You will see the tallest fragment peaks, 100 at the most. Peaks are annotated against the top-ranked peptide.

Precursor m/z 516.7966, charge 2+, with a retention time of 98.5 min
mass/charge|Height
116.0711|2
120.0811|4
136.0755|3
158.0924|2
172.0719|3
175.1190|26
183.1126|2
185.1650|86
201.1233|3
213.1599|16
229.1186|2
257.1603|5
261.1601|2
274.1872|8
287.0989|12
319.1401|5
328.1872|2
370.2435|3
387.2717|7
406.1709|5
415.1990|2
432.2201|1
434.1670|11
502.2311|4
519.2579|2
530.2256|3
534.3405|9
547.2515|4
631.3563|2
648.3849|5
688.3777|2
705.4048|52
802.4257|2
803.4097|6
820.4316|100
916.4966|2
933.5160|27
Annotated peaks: 175.1190 = y1 +R; 274.1872 = y2 +V; 387.2717 = y3 +I; 534.3405 = y4 +F; 648.3849 = y5 +N; 705.4048 = y6 +G; 820.4316 = y7 +D; 933.5160 = y8 +L; 213.1599 = b2 +VL; 328.1872 = b3 +D; 158.0924 = y1-NH3; 257.1603 = y2-NH3; 370.2435 = y3-NH3; 631.3563 = y5-NH3; 688.3777 = y6-NH3; 802.4257 = y7-H2O; 803.4097 = y7-NH3; 916.4966 = y8-NH3; 185.1650 = a2; 172.0719 = int(GN); 201.1233 = int(LD-CO); 229.1186 = int(LD); 261.1601 = int(FI); 287.0989 = int(DGN); 319.1401 = int(GNF); 434.1670 = int(DGNF); 120.0811 = imm(F)
Peptide call: VLDGNFIVR [almost certain]
Calculated mass: 1031.5764 Da
Matched intensity: 94%
Cleavages seen: 8 of 8
Source protein: Inter-alpha-trypsin inhibitor heavy chain 4 (ITIH4, A0A8C0M760)
Residues: 301-309
Organism: Canis lupus
Observed mass: 1031.579 Da

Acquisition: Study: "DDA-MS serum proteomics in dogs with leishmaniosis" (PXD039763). Organism: Canis lupus familiaris. Serum from healthy and Leishmania-infected dogs was pooled and processed by enrichment and fractionation to build a DDA spectral library for later SWATH-MS. Pooled serum digested with trypsin, optionally ProteoMiner-enriched or SCX-fractionated (100, 200, 400 mM NH4HCO3); iRT peptides added; nanoLC 120 min gradient, Q Exactive Plus DDA Top10. Sample conditions: material: serum; extract: SCX elution 100 mM NH4HCO3. Digestion protease: trypsin.